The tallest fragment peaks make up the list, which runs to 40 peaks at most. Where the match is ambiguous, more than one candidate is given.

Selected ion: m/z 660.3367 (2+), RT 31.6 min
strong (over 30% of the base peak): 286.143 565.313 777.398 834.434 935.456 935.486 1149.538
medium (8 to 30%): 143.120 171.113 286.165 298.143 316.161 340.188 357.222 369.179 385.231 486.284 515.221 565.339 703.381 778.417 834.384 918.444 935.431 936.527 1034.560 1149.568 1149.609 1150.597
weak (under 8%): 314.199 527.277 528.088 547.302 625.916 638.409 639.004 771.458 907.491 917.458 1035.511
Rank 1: AVDVTGPDGSFVR
Probability: 0.99
Could also be: -
Theoretical neutral mass: 1318.6517 Da
Mass error: +5.4 ppm
Matched intensity: 50%
Measured neutral mass: 1318.659 Da
Order not fixed by the main ion series: A1-V2, P7-D8, G9-R13
Fragment annotation: a2 at 143.120, b2 at 171.113, b3 at 286.143, y5-H2O at 547.302, y5 at 565.313, y7 at 777.398, y8 at 834.434, y9-H2O at 917.458, y9-NH3 at 918.444, y9 at 935.456, y10 at 1034.560, y11 at 1149.568

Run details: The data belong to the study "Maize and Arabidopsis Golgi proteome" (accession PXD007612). The study covers Arabidopsis thaliana and Zea mays. Sucrose-gradient flotation centrifugation of membranes, optional free-flow electrophoresis fractionation, acetone precipitation, overnight trypsin digestion; nanoLC on C18 ChromXP trap and analytical columns (120 min) coupled to a TripleTOF 5600 plus. Proteins were proteolysed with trypsin. The mass spectrometer used for acquisition was TripleTOF 5600.